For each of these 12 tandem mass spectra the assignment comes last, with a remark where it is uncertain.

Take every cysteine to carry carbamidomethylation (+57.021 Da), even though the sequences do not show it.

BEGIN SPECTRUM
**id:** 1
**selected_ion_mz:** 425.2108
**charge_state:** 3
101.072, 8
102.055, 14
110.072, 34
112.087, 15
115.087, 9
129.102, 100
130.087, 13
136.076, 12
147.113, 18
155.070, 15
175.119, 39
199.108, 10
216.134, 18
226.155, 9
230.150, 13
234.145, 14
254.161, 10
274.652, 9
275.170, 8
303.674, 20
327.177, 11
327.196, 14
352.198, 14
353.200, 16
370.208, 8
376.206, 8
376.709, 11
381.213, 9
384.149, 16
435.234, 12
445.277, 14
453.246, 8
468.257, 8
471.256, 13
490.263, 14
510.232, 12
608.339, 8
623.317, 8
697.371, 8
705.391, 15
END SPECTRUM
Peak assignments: y1-H2O (129.10); y1-NH3 (130.09); immonium Y (136.08); y1 (147.11); y2-H2O (216.13); y2 (234.15); b4-H2O (352.20); y6-H3PO4++ (353.20); b4 (370.21); y4-H3PO4 (445.28); b5-H2O (453.25); b5 (471.26); y5-H3PO4 (608.34); y6-H3PO4 (705.39)
Candidate peptides:
#1 KGPSTPYT[Phospho]KSK (85%)
#2 KGPSTPYTKS[Phospho]K (10%)
The doubt is over which residue is modified.

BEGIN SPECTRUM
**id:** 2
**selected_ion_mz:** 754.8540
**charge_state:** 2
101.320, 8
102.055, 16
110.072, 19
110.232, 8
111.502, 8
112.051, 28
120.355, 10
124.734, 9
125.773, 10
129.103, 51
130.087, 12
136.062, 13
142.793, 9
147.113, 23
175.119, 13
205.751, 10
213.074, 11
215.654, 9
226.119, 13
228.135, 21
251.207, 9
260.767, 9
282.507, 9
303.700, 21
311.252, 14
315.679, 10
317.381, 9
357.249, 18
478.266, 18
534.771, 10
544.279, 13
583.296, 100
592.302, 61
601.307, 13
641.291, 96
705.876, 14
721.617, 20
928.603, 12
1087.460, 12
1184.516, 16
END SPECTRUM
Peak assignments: no assignments
Candidate peptides: no peptide assigned

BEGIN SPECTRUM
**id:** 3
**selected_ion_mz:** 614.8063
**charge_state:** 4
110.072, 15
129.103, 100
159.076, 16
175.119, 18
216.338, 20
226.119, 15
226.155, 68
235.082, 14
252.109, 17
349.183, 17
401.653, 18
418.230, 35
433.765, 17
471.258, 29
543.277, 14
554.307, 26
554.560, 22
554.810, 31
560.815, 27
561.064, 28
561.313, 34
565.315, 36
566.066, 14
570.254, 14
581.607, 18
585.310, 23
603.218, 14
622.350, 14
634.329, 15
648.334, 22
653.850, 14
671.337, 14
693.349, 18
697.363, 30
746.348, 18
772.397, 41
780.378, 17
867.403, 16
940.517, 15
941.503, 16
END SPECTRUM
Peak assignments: no assignments
Candidate peptides: unidentified

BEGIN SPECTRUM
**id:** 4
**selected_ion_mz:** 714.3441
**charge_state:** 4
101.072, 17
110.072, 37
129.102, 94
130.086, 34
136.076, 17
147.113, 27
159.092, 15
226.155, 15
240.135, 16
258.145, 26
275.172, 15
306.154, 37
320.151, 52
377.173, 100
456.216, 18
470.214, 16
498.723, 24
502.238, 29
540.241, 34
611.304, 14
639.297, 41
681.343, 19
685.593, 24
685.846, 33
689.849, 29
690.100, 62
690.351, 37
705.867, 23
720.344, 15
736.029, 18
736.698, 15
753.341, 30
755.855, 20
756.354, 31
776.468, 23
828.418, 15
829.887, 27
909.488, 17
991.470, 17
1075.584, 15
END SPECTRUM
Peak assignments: immonium Q (101.07); immonium H (110.07); y1-H2O (129.10); y1-NH3 (130.09); y1 (147.11); immonium W (159.09); int(PK) (226.16); y2-NH3 (258.15); y2 (275.17); b7++ (320.15); b8++ (377.17); b9++ (470.21); b10++ (498.72); b6 (502.24); b11-H2O++ (540.24); a7 (611.30); b7 (639.30); precursor-H3PO4++++ (689.85); precursor-H3PO4++++ iso1 (690.10); precursor-H3PO4++++ iso2 (690.35); b14++ (720.34); b8 (753.34); y6 (776.47); y16-H3PO4++ (909.49); y9-H3PO4 (1075.58)
Candidate peptides:
#1 RGGSGSHNWGTVKDELTES[Phospho]PKYIQK (85%)
#2 RGGSGSHNWGTVKDELT[Phospho]ESPKYIQK (10%)
The doubt is over which residue is modified.

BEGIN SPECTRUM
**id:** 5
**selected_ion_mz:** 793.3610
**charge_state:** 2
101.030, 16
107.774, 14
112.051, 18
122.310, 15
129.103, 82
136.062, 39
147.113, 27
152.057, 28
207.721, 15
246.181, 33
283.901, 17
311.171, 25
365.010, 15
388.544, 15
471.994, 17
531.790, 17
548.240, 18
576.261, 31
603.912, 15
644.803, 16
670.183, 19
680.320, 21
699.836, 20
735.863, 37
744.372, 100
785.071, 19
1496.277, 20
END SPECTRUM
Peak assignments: no assignments
Candidate peptides: unassigned

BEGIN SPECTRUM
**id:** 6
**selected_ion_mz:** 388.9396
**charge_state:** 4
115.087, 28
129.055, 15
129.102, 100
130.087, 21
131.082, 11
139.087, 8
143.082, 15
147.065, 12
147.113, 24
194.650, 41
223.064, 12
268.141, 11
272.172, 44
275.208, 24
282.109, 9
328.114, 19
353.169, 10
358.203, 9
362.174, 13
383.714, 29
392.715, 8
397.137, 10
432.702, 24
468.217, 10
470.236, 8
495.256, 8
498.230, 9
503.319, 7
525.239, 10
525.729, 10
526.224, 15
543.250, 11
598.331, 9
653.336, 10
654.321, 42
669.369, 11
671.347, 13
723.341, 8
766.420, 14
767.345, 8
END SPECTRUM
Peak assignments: y1-H2O (129.10); y1-NH3 (130.09); y1 (147.11); y3++ (194.65); b2-NH3 (268.14); y2 (275.21); int(PDD) (328.11); y6++ (358.20); y7-H3PO4++ (392.72); y4 (503.32); b4-H2O (525.24); b4-NH3 (526.22); b4 (543.25); b5-H2O (653.34); b5-NH3 (654.32); b5 (671.35)
Candidate peptides:
#1 QREEKS[Phospho]PDDLKK (99%)

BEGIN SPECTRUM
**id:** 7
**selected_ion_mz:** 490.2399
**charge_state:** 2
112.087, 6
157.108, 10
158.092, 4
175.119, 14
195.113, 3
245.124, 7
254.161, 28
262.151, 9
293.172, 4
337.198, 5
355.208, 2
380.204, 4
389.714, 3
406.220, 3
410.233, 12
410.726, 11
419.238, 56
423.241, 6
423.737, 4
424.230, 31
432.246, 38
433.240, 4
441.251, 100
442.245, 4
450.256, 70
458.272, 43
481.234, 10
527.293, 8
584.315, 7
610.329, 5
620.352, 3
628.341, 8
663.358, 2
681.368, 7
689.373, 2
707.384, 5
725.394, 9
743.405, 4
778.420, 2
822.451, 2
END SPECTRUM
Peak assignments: no assignments
Candidate peptides: no confident match

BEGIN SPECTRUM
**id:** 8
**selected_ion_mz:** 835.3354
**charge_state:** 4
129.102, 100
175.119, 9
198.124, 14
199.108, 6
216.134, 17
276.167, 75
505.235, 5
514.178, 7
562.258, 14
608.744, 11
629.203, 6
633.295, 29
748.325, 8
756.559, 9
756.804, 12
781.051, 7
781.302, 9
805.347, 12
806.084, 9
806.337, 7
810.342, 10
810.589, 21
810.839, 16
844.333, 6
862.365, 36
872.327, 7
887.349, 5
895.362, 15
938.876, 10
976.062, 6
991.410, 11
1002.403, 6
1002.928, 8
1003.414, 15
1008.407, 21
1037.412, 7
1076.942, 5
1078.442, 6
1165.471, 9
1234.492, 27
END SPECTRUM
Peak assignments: no assignments
Candidate peptides: unidentified

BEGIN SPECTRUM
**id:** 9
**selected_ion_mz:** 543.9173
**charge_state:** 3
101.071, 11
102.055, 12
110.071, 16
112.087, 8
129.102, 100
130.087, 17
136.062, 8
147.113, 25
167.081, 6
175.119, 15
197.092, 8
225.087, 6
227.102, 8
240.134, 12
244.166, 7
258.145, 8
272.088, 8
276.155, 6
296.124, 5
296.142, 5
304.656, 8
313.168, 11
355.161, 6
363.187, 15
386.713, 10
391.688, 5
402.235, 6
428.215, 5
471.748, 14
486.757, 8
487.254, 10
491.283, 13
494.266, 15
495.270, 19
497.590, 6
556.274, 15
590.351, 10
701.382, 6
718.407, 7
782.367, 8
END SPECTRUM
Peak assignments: no assignments
Candidate peptides: no peptide assigned

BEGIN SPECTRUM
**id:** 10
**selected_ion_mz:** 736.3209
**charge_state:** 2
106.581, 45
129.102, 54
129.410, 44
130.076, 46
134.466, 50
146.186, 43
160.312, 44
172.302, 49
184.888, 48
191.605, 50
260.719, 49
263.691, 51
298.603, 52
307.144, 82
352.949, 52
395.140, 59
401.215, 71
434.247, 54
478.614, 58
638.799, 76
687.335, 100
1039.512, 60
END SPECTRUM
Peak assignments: no assignments
Candidate peptides: unassigned

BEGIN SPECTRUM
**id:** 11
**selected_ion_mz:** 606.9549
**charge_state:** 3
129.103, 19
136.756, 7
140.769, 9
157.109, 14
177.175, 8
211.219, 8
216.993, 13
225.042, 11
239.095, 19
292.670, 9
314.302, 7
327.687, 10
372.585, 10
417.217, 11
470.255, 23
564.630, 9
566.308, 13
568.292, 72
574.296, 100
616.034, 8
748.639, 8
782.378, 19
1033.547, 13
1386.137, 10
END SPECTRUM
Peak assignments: no assignments
Candidate peptides: no peptide assigned

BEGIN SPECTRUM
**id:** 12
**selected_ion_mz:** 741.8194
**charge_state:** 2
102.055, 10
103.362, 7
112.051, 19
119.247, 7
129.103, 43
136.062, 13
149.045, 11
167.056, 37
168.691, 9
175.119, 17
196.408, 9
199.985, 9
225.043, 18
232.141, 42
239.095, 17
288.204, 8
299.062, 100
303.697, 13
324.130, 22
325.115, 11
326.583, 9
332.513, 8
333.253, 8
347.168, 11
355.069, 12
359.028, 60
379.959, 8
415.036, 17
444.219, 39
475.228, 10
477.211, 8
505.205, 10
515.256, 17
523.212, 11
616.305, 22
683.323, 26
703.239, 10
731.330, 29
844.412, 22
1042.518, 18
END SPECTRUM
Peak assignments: no assignments
Candidate peptides: no peptide assigned

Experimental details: The biological material was derived from Homo sapiens. Instrument used: Q Exactive HF.